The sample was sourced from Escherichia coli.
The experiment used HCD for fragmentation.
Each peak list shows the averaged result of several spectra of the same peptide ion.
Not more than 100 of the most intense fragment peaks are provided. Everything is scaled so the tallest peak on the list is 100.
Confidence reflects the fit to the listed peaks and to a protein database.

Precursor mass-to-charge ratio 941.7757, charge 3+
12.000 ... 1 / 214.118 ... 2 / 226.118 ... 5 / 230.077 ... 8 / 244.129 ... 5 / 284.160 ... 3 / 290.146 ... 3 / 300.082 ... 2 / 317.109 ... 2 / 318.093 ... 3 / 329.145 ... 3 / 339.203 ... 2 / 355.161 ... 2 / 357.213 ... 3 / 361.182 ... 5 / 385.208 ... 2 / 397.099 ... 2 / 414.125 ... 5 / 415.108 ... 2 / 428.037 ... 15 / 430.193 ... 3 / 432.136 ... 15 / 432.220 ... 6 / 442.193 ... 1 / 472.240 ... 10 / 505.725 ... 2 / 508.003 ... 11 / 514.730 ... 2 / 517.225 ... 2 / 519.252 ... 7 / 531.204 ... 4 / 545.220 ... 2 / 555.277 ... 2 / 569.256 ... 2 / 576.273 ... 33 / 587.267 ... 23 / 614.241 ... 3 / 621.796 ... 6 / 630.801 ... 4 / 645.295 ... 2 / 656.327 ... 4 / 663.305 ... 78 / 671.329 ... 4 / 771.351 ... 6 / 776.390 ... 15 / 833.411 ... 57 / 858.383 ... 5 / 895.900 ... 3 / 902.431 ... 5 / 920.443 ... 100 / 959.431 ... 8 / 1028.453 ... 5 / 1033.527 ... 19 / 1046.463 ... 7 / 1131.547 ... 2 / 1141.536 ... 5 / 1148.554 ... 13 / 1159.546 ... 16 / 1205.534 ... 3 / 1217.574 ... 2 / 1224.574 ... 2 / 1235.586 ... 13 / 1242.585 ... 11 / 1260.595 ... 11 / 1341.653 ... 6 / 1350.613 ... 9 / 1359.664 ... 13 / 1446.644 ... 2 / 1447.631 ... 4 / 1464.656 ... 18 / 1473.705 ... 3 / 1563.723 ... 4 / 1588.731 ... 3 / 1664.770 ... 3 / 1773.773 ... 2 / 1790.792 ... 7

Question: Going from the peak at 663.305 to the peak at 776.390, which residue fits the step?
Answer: The peaks are 113.085 apart, matching leucine or isoleucine (L/I) with residue mass 113.084.

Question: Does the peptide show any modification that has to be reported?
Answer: Modifications to report: none.

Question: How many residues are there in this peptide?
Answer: Length: 28 residues.

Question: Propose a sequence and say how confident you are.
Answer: DKLDDPSSTSLTVNDSDISGISGSAADR
ID confidence: 99%

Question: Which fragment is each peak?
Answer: 920.44 (y10) | 663.31 (y7) | 833.41 (y9) | 576.27 (y6) | 587.27 (b5) | 1033.53 (y11) | 1464.66 (y15) | 1159.55 (b11) | 432.14 (int NDSD) | 776.39 (y8) | 1235.59 (y13) | 1359.66 (b13) | 1148.55 (y12) | 1260.60 (b12) | 1242.59 (b12-H2O) | 472.24 (b4) | 1350.61 (y14) | 230.08 (int ND) | 959.43 (b9) | 1790.79 (b17) | 1046.46 (b10) | 519.25 (y5) | 771.35 (b7) | 432.22 (y4) | 1341.65 (b13-H2O) | 621.80 (b12-H2O 2+) | 1141.54 (b11-H2O) | 902.43 (y10-H2O) | 858.38 (b8) | 1028.45 (b10-H2O) | 226.12 (b2-H2O) | 361.18 (y3) | 244.13 (b2) | 1447.63 (y15-NH3) | 1563.72 (y16) | 630.80 (b12 2+) | 671.33 (b13-H2O 2+) | 357.21 (b3) | 290.15 (y2) | 1664.77 (y17) | 1473.71 (b14) | 430.19 (int TVND) | 329.15 (int VND) | 895.90 (b17 2+) | 318.09 (int DSD) | 1588.73 (b15) | 300.08 (int DSD-H2O) | 339.20 (b3-H2O) | 317.11 (int NDS) | 645.30 (y7-H2O) | 514.73 (b10-H2O 2+) | 214.12 (int VN) | 569.26 (b5-H2O) | 1131.55 (a11) | 1773.77 (b17-NH3) | 1446.64 (y15-H2O) | 1217.57 (y13-H2O)

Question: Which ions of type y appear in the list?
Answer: y2, y3, y4, y5, y6, y7, y8, y9, y10, y11, y12, y13, y14, y15, y16 and y17.

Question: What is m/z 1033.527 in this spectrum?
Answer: m/z 1033.527 corresponds to y11, i.e. the last 11 residues (ISGISGSAADR), charge 1+.

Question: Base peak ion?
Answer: m/z 920.443 represents y10, namely the last 10 residues (SGISGSAADR), charge 1+.